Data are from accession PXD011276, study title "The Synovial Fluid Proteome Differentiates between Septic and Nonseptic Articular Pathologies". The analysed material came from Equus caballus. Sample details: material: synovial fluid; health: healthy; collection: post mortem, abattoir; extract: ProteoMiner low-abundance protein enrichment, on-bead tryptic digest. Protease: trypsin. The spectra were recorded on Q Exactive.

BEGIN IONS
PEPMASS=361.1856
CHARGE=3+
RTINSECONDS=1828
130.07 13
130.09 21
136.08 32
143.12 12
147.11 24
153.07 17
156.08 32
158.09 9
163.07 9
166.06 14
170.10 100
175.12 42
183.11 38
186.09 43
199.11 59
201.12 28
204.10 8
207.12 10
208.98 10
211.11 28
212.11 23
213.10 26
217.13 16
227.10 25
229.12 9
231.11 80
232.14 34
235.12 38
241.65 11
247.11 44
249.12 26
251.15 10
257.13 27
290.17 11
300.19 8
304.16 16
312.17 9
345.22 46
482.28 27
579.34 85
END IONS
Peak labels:
- 175.12: y1
- 232.14: y2
- 345.22: y3
- 482.28: y4
- 241.65: y4 2+
- 579.34: y5
- 290.17: y5 2+
- 158.09: y1-NH3
- 249.12: a2
Best candidate: EFPEPHLGR (high)
Chemical formula: C49H72N14O14
Error: -0.3 ppm
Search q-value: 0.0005
Source protein: Apolipoprotein M (APOM, A0A9L0SLS8)
Protein positions: 38-46
Taxon: Equus caballus
Order not fixed by the main ion series: E1-E4